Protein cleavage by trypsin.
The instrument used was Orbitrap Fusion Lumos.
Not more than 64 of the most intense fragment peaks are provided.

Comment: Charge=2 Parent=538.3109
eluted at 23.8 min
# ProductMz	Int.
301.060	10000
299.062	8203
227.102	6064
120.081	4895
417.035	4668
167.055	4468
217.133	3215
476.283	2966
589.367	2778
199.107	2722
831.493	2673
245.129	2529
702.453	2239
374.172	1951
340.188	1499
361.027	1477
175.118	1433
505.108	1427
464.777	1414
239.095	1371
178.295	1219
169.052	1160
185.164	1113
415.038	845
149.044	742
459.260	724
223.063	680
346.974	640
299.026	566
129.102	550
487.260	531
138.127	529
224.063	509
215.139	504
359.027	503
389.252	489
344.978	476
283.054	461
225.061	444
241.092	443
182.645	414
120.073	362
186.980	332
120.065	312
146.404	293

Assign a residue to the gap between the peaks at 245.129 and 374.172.
The gap equals 129.043 and corresponds to glutamate (E), which has a residue mass of 129.043.

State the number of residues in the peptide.
9 amino acid residues.

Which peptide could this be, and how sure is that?
FPEIISTLR [high, 99%]

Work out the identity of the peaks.
120.081	F immonium
217.133	a2+
476.283	y4+
589.367	y5+
831.493	y7+
245.129	b2+
702.453	y6+
374.172	b3+
340.188	internal-PEI
175.118	y1+
464.777	y8++
459.260	y4-NH3+
487.260	b4+
389.252	y3+

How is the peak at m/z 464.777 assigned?
The peak at m/z 464.777 is y8++: the last 8 residues (PEIISTLR), charge 2+.